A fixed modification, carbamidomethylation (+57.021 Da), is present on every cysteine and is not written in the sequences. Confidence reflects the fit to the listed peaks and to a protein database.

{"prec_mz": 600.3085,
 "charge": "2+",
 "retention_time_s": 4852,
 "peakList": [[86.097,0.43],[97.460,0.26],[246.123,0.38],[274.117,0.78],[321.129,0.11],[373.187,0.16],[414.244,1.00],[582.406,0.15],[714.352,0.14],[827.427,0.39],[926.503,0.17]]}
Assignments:
| m/z | ion |
|---|---|
| 414.244 | y4 |
| 274.117 | b2 |
| 86.097 | immonium L/I |
| 827.427 | y8 |
| 246.123 | a2 |
| 926.503 | y9 |
| 373.187 | b3 |
| 714.352 | y7 |
Peptide candidates:
1) SWVLNADPAAR - 0.90
Mods: none | Molecular formula: C53H82N16O16 | Share of listed intensity explained: 87% | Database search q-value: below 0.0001 | Source protein: Uncharacterized protein (CHLRE_17g709700v5, A0A2K3CPH0) | Neutral mass: 1198.602 Da | Order not shown by the fragments: S1-W2, N5-D7, P8-R11

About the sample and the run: The sample under study is from Chlamydomonas reinhardtii. Experimental condition: material: soluble secretome of mating gametes; extract: SDS-PAGE gel slice, tryptic digest. The peptides result from digestion with trypsin. What were the spectra measured on? Orbitrap Fusion.